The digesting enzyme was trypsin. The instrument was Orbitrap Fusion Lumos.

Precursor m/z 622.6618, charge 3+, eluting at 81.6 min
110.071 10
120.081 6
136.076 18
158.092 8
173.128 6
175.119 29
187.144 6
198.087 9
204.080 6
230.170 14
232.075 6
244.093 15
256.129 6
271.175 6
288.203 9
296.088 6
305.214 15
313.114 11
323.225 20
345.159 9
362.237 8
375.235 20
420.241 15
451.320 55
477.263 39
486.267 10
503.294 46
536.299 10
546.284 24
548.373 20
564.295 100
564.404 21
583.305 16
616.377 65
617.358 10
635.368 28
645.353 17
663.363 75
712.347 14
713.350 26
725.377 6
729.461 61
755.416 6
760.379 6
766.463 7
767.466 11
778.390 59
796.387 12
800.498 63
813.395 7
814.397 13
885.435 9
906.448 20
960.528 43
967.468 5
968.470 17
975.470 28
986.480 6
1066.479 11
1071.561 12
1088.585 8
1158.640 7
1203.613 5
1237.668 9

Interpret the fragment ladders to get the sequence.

The neutral mass is 1864.964 Da for the 3+ precursor at m/z 622.6618.

y series read C-terminus first; origin at water plus a proton (19.018):
y1 175.119: +156.101 = R
y2 288.203: +113.084 = L/I
y3 375.235: +87.032 = S
y4 503.294: +128.059 = Q
y5 616.377: +113.083 = L/I
y6 729.461: +113.084 = L/I
y7 800.498: +71.037 = A
y8 960.528: +160.030 = C(+57.02)
y9 1088.585: +128.057 = Q
y10 1203.613: +115.028 = D
What remains between the final y ion and the whole peptide (MH+)? 662.36 = a stretch of undetermined residues

We read the b series from the N-terminus, starting from a proton (1.007):
b1 362.237: +361.230 = G with the terminal +304.21
b2 477.263: +115.026 = D
b3 564.295: +87.032 = S
b4 663.363: +99.068 = V
b5 778.390: +115.027 = D
b6 906.448: +128.058 = Q
b7 1066.479: +160.031 = C(+57.02)

(tmtpro)-GDSVDQC(cam)ALIQSIR matches; calculated mass 1864.964 Da. Caveat: nothing in these steps tells L from I.

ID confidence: confident, 99%
Annotation:
- 175.12: y1
- 288.20: y2
- 375.24: y3
- 503.29: y4
- 616.38: y5
- 729.46: y6
- 800.50: y7
- 960.53: y8
- 1088.59: y9
- 1203.61: y10
- 362.24: b1
- 477.26: b2
- 564.30: b3
- 663.36: b4
- 778.39: b5
- 906.45: b6
- 1066.48: b7
- 158.09: y1-NH3
- 271.18: y2-NH3
- 486.27: y4-NH3
- 1071.56: y9-NH3
- 546.28: b3-H2O
- 645.35: b4-H2O
- 760.38: b5-H2O
- 536.30: a3
- 635.37: a4
- 204.08: C(cam)A-CO internal
- 232.08: C(cam)A internal
- 244.09: DQ internal
- 345.16: C(cam)AL internal
- 305.21: tag ion